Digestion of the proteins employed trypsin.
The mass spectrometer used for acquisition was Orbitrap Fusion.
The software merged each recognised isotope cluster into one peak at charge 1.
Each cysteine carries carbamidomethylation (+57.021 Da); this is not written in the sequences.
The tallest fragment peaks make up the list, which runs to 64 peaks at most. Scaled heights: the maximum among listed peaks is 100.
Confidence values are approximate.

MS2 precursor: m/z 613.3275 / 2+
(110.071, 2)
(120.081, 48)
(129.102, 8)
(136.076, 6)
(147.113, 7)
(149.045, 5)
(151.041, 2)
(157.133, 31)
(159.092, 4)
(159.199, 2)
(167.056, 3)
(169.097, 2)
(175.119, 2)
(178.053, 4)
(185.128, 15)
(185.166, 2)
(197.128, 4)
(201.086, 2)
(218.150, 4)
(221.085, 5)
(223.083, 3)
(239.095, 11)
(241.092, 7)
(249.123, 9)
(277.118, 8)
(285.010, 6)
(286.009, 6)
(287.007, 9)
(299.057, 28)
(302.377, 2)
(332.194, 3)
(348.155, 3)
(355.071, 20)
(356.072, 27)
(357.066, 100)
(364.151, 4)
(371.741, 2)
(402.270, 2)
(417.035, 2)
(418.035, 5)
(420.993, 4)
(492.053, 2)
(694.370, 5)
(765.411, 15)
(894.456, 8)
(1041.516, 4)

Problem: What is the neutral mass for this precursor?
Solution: Neutral mass = 2 × (m/z − 1.00728) = 1224.640 Da.

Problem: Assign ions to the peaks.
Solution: y1 at 147.113; y2 at 218.150; y4 at 402.270; y6 at 694.370; y7 at 765.411; y8 at 894.456; y9 at 1041.516; b2 at 185.128; b3 at 332.194; y1-H2O at 129.102; a2 at 157.133; internal-FEA at 348.155; internal-EAY at 364.151; Imm-F at 120.081; Imm-Y at 136.076

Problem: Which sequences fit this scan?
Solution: ALFEAYEALAK
Assignment confidence: high